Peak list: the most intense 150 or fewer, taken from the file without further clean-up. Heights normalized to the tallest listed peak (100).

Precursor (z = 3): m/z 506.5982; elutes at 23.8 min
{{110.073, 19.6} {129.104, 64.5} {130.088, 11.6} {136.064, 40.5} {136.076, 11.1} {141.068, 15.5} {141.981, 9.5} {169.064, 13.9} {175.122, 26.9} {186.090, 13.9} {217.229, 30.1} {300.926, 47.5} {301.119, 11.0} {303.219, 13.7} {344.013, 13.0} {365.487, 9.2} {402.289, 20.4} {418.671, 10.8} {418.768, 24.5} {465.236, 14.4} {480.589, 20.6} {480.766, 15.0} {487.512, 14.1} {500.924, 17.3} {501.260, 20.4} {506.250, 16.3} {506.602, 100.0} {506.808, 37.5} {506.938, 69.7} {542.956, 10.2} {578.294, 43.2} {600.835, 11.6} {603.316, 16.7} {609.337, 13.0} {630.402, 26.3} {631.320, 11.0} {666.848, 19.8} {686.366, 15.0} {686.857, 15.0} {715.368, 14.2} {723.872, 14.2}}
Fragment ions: y1 +R = 175.122, y2 +K = 303.219, y3 +V = 402.289, y5 +DI = 630.402, y8^2+ +NSE = 480.766, y10^2+ +EK = 609.337, y11^2+ +D = 666.848, y12^2+ +N = 723.872, b2 +AN = 186.090, b3 +D = 301.119, b2-NH3 = 169.064, precursor-NH3^3+ = 500.924, precursor-NH3^3+ isotope = 501.260
Leading candidate: ANDEKNSEDIVKR (99%)
Modified residues: none | Elemental formula: C61H104N20O25 | Calculated mass: 1516.7481 Da | Cleavages seen: 8 of 12 | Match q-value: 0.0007 | Species: Brochothrix thermosphacta | Precursor neutral mass: 1516.773 Da

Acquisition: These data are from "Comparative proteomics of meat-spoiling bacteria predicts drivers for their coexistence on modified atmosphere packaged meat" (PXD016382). Recorded for this sample: material: bacterial cells; medium: meat simulation medium; time: exponential growth phase. The proteins had been digested by trypsin. Instrument used: Q Exactive HF-X. Fragmentation used: HCD.